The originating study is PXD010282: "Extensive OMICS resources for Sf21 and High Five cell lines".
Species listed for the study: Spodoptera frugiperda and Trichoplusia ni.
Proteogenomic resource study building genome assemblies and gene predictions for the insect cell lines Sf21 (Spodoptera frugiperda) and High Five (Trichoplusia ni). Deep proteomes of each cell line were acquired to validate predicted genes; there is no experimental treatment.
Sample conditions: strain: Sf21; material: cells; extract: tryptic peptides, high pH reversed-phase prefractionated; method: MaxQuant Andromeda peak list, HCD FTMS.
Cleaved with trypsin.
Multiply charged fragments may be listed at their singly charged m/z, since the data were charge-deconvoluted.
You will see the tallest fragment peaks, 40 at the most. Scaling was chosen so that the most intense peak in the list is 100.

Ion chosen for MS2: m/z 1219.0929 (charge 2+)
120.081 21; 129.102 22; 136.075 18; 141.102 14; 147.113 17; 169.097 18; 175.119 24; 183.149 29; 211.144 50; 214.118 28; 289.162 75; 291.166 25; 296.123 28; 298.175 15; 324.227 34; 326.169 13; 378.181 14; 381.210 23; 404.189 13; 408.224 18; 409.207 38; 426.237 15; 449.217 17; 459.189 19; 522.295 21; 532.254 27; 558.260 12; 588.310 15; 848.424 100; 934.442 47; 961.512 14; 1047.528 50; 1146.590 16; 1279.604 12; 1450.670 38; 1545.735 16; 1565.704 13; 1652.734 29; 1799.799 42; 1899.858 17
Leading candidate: QSPLIVFSN(deam)GNC(cam)ASLPYALDNR
Reliability: 99%
Mods: deamidation on N9 and carbamidomethylation on C12
Molecular formula: C106H165N29O35S
Monoisotopic mass: 2436.1744 Da
Precursor error: -1.3 ppm
Protein: Nucleolar protein 11 (LOC118272354, A0A9R0EMV1)
Residues: 113-134
Stretches of unproven order: Q1-L4, I5-V6, G10-N11, C12-S14, P16-Y17, A18-L19
Annotated peaks: y7 at 848.424, y2 at 289.162, internal PL at 211.144, y16 at 1799.799, b4-NH3 at 409.207, y13 at 1450.670, internal PLI at 324.227, y15 at 1652.734, internal PL-CO at 183.149, b3-NH3 at 296.123, y1 at 175.119, b5-NH3 at 522.295, imm(F) at 120.081, imm(Y) at 136.075, b4-H2O at 408.224, internal SPL at 298.175, y5 at 588.310, b4 at 426.237, y8 at 961.512, y14 at 1565.704, y3 at 404.189, y11 at 1279.604